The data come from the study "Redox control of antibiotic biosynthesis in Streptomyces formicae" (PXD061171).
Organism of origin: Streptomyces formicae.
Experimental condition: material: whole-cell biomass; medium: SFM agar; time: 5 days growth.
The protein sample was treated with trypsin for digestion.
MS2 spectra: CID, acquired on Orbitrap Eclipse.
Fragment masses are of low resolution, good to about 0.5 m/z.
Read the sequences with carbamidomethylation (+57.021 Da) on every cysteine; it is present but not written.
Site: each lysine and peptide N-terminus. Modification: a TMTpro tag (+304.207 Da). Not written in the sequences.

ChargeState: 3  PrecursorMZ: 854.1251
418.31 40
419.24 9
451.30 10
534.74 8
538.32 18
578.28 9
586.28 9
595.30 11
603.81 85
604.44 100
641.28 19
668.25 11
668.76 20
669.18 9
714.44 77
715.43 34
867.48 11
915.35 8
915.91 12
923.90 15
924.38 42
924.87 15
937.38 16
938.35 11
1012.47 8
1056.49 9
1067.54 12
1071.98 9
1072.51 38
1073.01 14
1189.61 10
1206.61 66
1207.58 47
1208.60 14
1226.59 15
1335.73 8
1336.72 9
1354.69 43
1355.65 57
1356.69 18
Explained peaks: 418.31 -> b1, 419.24 -> b1 iso1, 451.30 -> y1, 538.32 -> y2, 586.28 -> b3, 603.81 -> y8²⁺, 604.44 -> b9-H2O²⁺, 668.25 -> y9²⁺, 714.44 -> b4, 715.43 -> b4 iso1, 867.48 -> y5, 924.38 -> y14²⁺, 1012.47 -> b16²⁺, 1067.54 -> b7, 1072.51 -> y17²⁺, 1189.61 -> y8-NH3, 1206.61 -> y8, 1207.58 -> y8 iso1, 1335.73 -> y9, 1336.72 -> b10-H2O, 1354.69 -> b10
ID: LPAQPQQSAEPNQSNQSK
Confidence: very high, 99%
Modifications: only the fixed ones | Molecular formula: C96[13C]14H180N28[15N]4O37 | Monoisotopic mass: 2559.3538 Da | Cleavages seen: 9 of 17 | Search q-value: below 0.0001 | Protein: NADH-quinone oxidoreductase subunit I (nuoI, A0A291QE48) | Species: Streptomyces formicae | Order not shown by the fragments: P2-A3, P5-Q7, S8-A9, P11-Q13, S14-Q16